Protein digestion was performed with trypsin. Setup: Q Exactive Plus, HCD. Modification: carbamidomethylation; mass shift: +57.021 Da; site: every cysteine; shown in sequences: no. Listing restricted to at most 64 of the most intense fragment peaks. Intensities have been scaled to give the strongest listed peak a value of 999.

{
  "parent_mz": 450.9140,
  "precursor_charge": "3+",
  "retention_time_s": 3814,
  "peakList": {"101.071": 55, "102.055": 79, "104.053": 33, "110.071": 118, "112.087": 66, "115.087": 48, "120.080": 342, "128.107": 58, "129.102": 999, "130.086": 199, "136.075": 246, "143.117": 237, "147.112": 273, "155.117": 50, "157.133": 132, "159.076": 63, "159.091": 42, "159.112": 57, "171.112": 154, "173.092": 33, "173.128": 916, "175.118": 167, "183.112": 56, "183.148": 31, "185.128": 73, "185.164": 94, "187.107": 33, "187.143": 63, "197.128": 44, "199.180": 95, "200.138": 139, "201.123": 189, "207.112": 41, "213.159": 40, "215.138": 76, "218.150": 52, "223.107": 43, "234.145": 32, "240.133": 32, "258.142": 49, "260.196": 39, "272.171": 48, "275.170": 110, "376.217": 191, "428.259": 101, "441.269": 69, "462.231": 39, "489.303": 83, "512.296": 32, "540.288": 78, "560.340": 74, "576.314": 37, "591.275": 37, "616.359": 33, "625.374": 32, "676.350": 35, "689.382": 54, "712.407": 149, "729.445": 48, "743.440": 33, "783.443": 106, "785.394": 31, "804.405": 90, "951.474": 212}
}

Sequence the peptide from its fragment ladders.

The neutral mass of the precursor (m/z 450.9140, 3+) is 1349.720 Da.

From a start of water plus a proton (19.018), the y ions read from the C-terminal end:
y1 147.112: +128.094 = K
y2 218.150: +71.038 = A
y3 275.170: +57.020 = G
y4 376.217: +101.047 = T
y5 489.303: +113.086 = L/I
y6 560.340: +71.037 = A
y7 689.382: +129.042 = E
y8 804.405: +115.023 = D
y9 951.474: +147.069 = F
From the last y ion up to MH+: 399.25 = a gap (residues unknown)

These singly charged ions give only part of the sequence: {399.25}FDEALTGAK. I and L are not distinguished.

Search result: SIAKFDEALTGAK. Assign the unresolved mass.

Gap 399.25 -> SIAK (399.248)
The peptide's calculated mass is 1349.719 Da.

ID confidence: near certain
Annotation:
147.11: y1
218.15: y2
275.17: y3
376.22: y4
489.30: y5
560.34: y6
689.38: y7
804.41: y8
951.47: y9
540.29: y10++
201.12: b2
129.10: y1-H2O
130.09: y1-NH3
200.14: y2-H2O
258.14: y3-NH3
183.11: b2-H2O
173.13: a2
157.13: int(IA-CO)
159.08: int(TG)
185.13: int(IA)
187.14: int(LT-CO)
197.13: int(LT-H2O)
215.14: int(LT)
462.23: int(AKFD)
102.06: immonium E
120.08: immonium F